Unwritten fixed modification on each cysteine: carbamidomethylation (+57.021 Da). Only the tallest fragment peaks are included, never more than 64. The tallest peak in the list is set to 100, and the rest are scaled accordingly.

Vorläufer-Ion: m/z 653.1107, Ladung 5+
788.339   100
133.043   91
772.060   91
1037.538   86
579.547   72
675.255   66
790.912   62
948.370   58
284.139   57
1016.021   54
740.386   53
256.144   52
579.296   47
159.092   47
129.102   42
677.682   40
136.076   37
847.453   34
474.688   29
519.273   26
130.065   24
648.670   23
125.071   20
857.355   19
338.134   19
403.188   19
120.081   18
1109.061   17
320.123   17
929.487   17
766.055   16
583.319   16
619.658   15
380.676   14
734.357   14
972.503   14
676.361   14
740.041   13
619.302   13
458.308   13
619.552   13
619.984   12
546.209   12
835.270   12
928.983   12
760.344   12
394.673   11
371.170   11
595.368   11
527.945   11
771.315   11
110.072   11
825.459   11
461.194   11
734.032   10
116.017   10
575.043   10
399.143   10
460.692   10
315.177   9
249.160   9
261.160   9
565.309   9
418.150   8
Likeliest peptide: NM[Oxidation]HFEICPWSSYLTGAWKPDTEHAVIR - 0.99
Chemical formula: C147H213N39O42S2; Precursor error: -0.0 ppm; Explained intensity: 73%; Bonds covered: 18 of 26; From protein: Adenosine deaminase (ADA, P00813); Location: 256-282; Protein's organism: Homo sapiens; Precursor neutral mass: 3260.517 Da
Peak labels:
| m/z | ion |
|---|---|
| 788.339 | b6 |
| 133.043 | immonium C(cam) |
| 772.060 | y20^3 |
| 1037.538 | y9 |
| 675.255 | b5 |
| 790.912 | y14^2 |
| 948.370 | b7 |
| 284.139 | internal PW |
| 1016.021 | y18^2 |
| 740.386 | y13^2 |
| 256.144 | internal PW-CO |
| 159.092 | immonium W |
| 677.682 | y18^3 |
| 136.076 | immonium Y |
| 847.453 | y15^2 |
| 474.688 | b7^2 |
| 519.273 | y9^2 |
| 648.670 | y17^3 |
| 338.134 | b5^2 |
| 120.081 | immonium F |
| 1109.061 | y19^2 |
| 929.487 | y16^2 M+1 |
| 583.319 | y10^2 |
| 619.658 | y16^3 |
| 972.503 | y17^2 |
| 676.361 | y11^2 |
| 458.308 | y4 |
| 546.209 | b4 |
| 928.983 | y16^2 |
| 760.344 | a6 |
| 394.673 | b6^2 |
| 371.170 | internal PWS |
| 595.368 | y5 |
| 771.315 | b6-NH3 |
| 110.072 | immonium H |
| 825.459 | y7 |
| 399.143 | b3 |
| 565.309 | y15^3 |

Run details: The sample was sourced from Homo sapiens. Tryptic digests of Jurkat lysates; K-GG peptide immunoprecipitation with crosslinked antibody; offline basic reversed-phase fractionation (8 fractions) for SILAC samples; LC-MS/MS on Q Exactive. Method used for fragmentation: HCD.